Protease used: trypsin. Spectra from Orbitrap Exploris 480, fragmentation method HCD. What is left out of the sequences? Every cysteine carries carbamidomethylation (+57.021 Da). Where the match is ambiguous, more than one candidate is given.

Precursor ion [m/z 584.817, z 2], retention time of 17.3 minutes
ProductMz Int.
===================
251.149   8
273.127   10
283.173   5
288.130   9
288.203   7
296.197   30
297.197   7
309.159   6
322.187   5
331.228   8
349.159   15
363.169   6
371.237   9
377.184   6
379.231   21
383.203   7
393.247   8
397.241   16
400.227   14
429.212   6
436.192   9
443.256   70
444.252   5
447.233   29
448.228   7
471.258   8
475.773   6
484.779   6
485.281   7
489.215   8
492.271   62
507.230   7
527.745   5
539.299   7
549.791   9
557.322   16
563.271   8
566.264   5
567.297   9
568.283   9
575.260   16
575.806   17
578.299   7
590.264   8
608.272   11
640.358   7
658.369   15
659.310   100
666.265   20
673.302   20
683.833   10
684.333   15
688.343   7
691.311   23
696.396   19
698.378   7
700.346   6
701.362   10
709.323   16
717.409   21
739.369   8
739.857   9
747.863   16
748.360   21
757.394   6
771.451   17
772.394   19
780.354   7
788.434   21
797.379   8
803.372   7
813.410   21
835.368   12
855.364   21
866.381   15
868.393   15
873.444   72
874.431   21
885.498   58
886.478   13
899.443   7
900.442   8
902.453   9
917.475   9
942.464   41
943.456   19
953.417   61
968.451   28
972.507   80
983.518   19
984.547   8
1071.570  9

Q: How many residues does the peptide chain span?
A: A total of 11 residues.

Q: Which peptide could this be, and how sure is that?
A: PVVTLPDGSQR 0.99

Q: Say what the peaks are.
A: b3 296.197 | b4-H2O 379.231 | b4 397.241 | y4 447.233 | precursor-H2O++ 575.806 | y6 659.310 | y7 772.394 | y8 873.444 | y9 972.507 | y10 1071.570